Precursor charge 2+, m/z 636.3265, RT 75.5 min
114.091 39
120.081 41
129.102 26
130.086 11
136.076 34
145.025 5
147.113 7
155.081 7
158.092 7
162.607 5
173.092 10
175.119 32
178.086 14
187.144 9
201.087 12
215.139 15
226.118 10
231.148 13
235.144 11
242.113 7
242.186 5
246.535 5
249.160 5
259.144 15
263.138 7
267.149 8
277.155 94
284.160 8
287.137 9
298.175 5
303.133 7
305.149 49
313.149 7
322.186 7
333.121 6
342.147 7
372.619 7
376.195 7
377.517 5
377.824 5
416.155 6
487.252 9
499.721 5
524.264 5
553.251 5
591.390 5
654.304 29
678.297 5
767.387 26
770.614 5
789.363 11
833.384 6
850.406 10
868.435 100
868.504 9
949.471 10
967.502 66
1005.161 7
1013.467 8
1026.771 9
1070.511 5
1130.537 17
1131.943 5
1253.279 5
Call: [Acetyl]-VYVTLTC[Carbamidomethyl]AFR, 99%
Modified residues: acetylation on the N-terminus and carbamidomethylation on C7
Monoisotopic mass: 1270.6380 Da
Error: +0.4 ppm
Bonds covered: 7 of 9
Measured neutral mass: 1270.638 Da
Annotation: {"114.091": "a1", "120.081": "imm F", "136.076": "imm Y", "158.092": "y1-NH3", "175.119": "y1", "187.144": "internal-TL-CO", "215.139": "internal-TL", "235.144": "internal-YV-CO", "263.138": "internal-YV", "277.155": "a2", "287.137": "b2-H2O", "305.149": "b2", "322.186": "y2", "333.121": "internal-TC[Carbamidomethyl]A", "376.195": "y3-NH3", "487.252": "b4-H2O", "553.251": "y4", "654.304": "y5", "767.387": "y6", "868.435": "y7", "967.502": "y8"}

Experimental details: Biological source: Homo sapiens. Experimental condition: clinical group: histologically normal; time: adult; material: retina; extract: SDS-PAGE gel protein fractionation; method: gel fractionation, LTQ Orbitrap Elite; fraction: 14. Proteolysis was carried out with trypsin. Fragmentation method: HCD.